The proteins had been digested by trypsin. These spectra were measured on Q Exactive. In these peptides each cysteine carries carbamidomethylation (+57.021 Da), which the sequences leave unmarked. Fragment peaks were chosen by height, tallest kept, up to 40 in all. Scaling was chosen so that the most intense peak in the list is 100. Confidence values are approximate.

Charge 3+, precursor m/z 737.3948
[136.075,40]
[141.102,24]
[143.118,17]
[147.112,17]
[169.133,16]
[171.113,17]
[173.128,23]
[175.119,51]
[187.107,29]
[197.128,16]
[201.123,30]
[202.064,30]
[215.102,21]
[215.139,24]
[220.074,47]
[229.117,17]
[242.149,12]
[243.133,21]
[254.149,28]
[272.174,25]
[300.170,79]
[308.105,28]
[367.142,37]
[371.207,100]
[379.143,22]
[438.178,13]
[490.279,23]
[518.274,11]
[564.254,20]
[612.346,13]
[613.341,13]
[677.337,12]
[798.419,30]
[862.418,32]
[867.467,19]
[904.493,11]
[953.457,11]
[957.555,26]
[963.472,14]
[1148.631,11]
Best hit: DVIGARPGTPLATVNAIAM[Oxidation]GNR (confidence 90%)
Monoisotopic mass: 2209.1637 Da
Error: -0.5 ppm
Share of listed intensity explained: 25%
Cleavages seen: 8 of 21
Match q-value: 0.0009
Precursor neutral mass: 2209.163 Da
Fragment matches: {"175.119": "y1", "564.254": "y5", "677.337": "y6", "862.418": "y8", "215.102": "b2", "612.346": "b6", "867.467": "b9", "1148.631": "b12", "613.341": "y6-CH4SO", "798.419": "y8-CH4SO", "187.107": "a2", "242.149": "IGA internal"}